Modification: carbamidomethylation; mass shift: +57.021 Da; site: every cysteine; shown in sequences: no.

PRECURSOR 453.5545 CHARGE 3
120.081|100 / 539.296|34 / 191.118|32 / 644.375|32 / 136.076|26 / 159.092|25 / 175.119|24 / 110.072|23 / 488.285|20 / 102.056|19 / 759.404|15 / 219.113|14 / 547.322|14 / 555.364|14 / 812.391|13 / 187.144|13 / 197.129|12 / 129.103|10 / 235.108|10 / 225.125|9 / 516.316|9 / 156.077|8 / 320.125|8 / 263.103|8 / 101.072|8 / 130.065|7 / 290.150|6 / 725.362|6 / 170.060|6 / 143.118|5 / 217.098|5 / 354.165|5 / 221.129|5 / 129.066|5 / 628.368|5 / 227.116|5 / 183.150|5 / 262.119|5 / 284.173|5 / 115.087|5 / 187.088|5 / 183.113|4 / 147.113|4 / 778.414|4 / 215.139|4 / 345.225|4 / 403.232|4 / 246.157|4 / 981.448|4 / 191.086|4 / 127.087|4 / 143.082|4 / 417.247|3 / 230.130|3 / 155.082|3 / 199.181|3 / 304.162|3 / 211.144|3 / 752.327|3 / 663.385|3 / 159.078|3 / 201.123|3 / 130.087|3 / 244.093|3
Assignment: AFAAWSADPASHK
Confidence: almost certain
Alternatives: nothing close
PTMs: none; Chemical formula: C62H87N17O18; Error: +0.1 ppm; Explained intensity: 44%; Backbone bonds with an ion: 7 of 12; Protein match: DNA polymerase I (polA2, A0ABY3Z8J2); Location: 393-405; Protein's organism: Streptomyces rimosus; Measured neutral mass: 1357.642 Da
Fragment ions: 120.081 [F immonium], 539.296 [y5], 191.118 [a2], 159.092 [W immonium], 110.072 [H immonium], 219.113 [b2], 812.391 [y8], 129.103 [y1-H2O], 290.150 [b3], 725.362 [y7], 284.173 [y2], 115.087 [int AA-CO], 147.113 [y1], 981.448 [y9-NH3], 143.082 [int AA], 159.078 [int SA], 130.087 [y1-NH3]

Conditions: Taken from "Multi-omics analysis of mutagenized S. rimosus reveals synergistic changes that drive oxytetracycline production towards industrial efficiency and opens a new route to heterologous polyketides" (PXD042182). The sample was sourced from Streptomyces rimosus subsp. rimosus. Conditions of this sample: material: cells. Proteins were cut into peptides with trypsin. Spectra were acquired on Q Exactive HF. Multiply charged fragments may be listed at their singly charged m/z, since the data were charge-deconvoluted.